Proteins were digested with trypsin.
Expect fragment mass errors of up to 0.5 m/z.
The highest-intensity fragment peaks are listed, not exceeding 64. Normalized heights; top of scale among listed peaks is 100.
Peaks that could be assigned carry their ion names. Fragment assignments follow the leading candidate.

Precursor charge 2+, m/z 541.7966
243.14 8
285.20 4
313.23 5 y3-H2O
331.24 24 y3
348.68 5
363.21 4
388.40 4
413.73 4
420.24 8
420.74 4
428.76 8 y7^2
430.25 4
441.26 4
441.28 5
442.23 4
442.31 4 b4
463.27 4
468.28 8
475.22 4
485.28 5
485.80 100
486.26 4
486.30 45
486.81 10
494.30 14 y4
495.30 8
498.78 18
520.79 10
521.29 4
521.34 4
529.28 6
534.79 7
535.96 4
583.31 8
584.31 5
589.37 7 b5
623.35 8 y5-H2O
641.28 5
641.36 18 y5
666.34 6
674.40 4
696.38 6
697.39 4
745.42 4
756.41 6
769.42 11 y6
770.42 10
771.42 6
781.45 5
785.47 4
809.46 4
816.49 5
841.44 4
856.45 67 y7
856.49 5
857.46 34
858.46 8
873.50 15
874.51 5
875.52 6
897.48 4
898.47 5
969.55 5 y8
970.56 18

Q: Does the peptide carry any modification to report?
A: No reportable modification.

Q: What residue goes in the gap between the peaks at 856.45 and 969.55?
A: With a residue mass of 113.08, leucine or isoleucine (L/I) matches the gap of 113.10.

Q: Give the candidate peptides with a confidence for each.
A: {"LLSQFYPSK": 0.99}